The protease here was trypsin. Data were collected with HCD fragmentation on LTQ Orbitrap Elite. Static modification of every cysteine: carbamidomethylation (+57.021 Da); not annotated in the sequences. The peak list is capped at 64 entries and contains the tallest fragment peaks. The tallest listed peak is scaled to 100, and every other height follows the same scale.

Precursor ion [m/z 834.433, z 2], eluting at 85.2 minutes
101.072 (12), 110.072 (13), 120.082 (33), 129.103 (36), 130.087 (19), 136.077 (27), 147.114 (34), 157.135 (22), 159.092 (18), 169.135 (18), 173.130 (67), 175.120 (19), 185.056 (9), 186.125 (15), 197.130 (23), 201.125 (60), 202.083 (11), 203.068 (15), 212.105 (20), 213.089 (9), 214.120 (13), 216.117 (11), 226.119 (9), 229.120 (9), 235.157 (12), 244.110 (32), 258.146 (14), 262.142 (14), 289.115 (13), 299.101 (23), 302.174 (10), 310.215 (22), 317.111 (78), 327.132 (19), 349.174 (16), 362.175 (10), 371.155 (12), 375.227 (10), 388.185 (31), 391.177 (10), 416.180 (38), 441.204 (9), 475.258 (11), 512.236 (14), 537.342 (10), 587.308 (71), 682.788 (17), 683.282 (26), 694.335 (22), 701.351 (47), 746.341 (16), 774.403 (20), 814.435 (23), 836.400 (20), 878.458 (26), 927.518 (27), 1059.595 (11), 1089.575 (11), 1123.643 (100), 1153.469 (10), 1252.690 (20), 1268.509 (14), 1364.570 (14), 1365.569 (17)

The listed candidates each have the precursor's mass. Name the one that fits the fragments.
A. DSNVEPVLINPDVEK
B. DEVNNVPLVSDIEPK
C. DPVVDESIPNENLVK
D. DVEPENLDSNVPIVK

Answer: A, DSNVEPVLINPDVEK. Count the b and y ions that match: 11 for A, 1 for B, 2 for C and 2 for D.

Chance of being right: 99%
Labelled peaks:
| m/z | ion |
|---|---|
| 1123.643 | y10+ |
| 317.111 | b3+ |
| 587.308 | y5+ |
| 701.351 | y6+ |
| 416.180 | b4+ |
| 129.103 | y1-H2O+ |
| 147.114 | y1+ |
| 388.185 | a4+ |
| 927.518 | y8+ |
| 299.101 | b3-H2O+ |
| 814.435 | y7+ |
| 310.215 | int PVL |
| 1252.690 | y11+ |
| 327.132 | int NPD |
| 130.087 | y1-NH3+ |
| 203.068 | b2+ |
| 258.146 | y2-H2O+ |
| 289.115 | a3+ |
| 537.342 | int PVLIN |
| 375.227 | y3+ |
| 185.056 | b2-H2O+ |
| 441.204 | int PDVE |
Another precursor seems to contribute: SLTPNDYESFYSDK, 2+, precursor 833.37. Ions: b2+ 201.125, y2+ 262.142, b3+ 302.174, y3+ 349.174, y4+ 512.236, y6+ 746.341, y9+ 1153.469, y11+ 1364.570